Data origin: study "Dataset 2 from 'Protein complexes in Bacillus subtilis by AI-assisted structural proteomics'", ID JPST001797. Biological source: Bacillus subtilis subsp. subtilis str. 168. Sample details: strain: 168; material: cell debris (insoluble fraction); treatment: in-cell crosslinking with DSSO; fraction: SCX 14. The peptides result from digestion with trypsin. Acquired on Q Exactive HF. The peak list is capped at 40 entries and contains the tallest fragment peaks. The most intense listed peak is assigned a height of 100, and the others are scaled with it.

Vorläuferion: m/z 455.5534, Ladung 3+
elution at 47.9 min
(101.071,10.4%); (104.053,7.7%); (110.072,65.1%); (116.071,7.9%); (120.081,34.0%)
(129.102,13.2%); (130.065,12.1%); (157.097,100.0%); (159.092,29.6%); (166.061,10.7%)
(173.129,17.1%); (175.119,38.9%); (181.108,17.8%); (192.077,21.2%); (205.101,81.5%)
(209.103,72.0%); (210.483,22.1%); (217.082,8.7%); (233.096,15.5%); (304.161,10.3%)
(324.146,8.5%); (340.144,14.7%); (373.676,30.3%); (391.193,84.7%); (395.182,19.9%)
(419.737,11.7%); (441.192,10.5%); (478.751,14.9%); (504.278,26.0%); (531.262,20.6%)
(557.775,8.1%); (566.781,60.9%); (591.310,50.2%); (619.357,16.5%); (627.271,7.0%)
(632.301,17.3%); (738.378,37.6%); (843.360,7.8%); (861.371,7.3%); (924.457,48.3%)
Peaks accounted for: {"175.119": "y(1) +R", "304.161": "y(2) +E", "391.193": "y(3) +S", "504.278": "y(4) +I", "591.310": "y(5) +S", "738.378": "y(6) +F", "924.457": "y(7) +W", "531.262": "y(8)^2+ +H", "566.781": "y(9)^2+ +A", "632.301": "y(10)^2+ +M", "233.096": "b(2) +TM", "441.192": "b(4) +AH", "627.271": "b(5) +W", "861.371": "b(7) +FS", "557.775": "y(9)-18^2+", "843.360": "b(7)-18", "205.101": "a(2)", "181.108": "internal AH-28", "209.103": "internal AH", "217.082": "internal SE", "324.146": "internal HW", "340.144": "internal MAH", "395.182": "internal AHW", "104.053": "immonium M", "110.072": "immonium H", "120.081": "immonium F", "159.092": "immonium W"}
Suggested sequence: TMAHWFSISER - confident
Modifications: none; Molecular formula: C61H89N17O17S; Theoretical neutral mass: 1363.6343 Da; From protein: Glycerol-3-phosphate transporter (glpT, P37948); Location: 144-154; Species: Bacillus subtilis; Observed mass: 1363.638 Da; Order taken from the database: none